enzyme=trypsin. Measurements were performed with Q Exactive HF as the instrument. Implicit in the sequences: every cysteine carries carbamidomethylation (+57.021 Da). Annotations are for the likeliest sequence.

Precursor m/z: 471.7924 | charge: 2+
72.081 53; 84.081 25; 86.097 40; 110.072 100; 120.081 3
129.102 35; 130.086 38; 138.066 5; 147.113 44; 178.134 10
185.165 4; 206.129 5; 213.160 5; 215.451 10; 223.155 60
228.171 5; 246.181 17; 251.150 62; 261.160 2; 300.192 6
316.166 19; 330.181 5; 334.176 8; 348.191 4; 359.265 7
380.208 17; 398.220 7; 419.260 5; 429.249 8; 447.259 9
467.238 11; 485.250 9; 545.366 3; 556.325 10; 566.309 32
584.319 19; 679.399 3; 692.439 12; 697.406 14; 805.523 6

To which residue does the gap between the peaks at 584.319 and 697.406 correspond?
The spacing comes out at 113.087. That corresponds to leucine or isoleucine (L/I), residue mass 113.084.

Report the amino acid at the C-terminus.
The residue is lysine (K).

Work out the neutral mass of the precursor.
The neutral mass is 941.570 Da, from (m/z − 1.00728) × 2.

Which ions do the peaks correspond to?
m/z 147.113: y1 +K
m/z 246.181: y2 +V
m/z 359.265: y3 +L
m/z 545.366: y5 +SV
m/z 692.439: y6 +F
m/z 805.523: y7 +L
m/z 251.150: b2 +HL
m/z 398.220: b3 +F
m/z 485.250: b4 +S
m/z 584.319: b5 +V
m/z 697.406: b6 +L
m/z 129.102: y1-H2O
m/z 130.086: y1-NH3
m/z 228.171: y2-H2O
m/z 380.208: b3-H2O
m/z 467.238: b4-H2O
m/z 566.309: b5-H2O
m/z 679.399: b6-H2O
m/z 223.155: a2
m/z 556.325: a5
m/z 185.165: internal VL-CO
m/z 213.160: internal VL
m/z 261.160: internal LF
m/z 300.192: internal SVL
m/z 316.166: internal FSV-H2O
m/z 330.181: internal LFS-H2O
m/z 334.176: internal FSV
m/z 348.191: internal LFS
m/z 447.259: internal LFSV
m/z 72.081: imm V
m/z 84.081: imm K-NH3
m/z 86.097: imm L/I
m/z 110.072: imm H
m/z 120.081: imm F

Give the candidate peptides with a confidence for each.
HLFSVLVK, confident

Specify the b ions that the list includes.
b2, b3, b4, b5 and b6.

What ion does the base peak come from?
m/z 110.072: imm H, the immonium ion of histidine.

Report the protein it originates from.
Chitinase-like protein 3 (Chil3, O35744), residues 153 to 160.

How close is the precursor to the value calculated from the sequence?
A theoretical m/z of 471.7922 puts the error at +0.4 ppm.